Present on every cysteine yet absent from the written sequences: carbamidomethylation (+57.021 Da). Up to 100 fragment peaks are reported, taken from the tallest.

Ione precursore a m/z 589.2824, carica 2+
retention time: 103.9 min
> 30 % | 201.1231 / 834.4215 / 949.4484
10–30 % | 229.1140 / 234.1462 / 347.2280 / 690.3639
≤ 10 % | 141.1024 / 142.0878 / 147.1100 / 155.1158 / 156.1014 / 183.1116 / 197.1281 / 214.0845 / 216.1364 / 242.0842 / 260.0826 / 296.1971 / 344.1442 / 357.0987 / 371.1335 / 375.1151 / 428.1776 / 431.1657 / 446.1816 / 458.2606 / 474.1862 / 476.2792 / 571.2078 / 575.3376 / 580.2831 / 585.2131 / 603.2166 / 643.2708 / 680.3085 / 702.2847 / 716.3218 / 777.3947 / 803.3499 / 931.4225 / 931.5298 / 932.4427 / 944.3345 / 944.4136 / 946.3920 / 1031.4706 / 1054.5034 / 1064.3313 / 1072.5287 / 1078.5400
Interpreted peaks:
- 949.4484: y9
- 201.1231: a2
- 834.4215: y8
- 229.1140: b2
- 234.1462: y2
- 690.3639: y6
- 347.2280: y3
- 375.1151: internal-DGSD
- 575.3376: y5
- 777.3947: y7
- 344.1442: b3
- 931.4225: y9-18
- 603.2166: b6
- 476.2792: y4
- 216.1364: y2-18
- 585.2131: b6-18
- 458.2606: y4-18
- 580.2831: parent-18^2+
- 147.1100: y1
- 702.2847: b7
- 944.4136: b9
- 1031.4706: b10
Sequence: DIDGSDVELSK
Confidence in the match: 99%
Modified residues: none | Formula: C48H80N12O22 | Calculated monoisotopic mass: 1176.5510 Da | Error: -0.6 ppm | Share of listed intensity explained: 80% | Bonds covered: 9 of 10

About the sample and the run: Conditions of this sample: organism: Physcomitrella patens. Proteolysis: trypsin. Which instrument? TripleTOF 5600.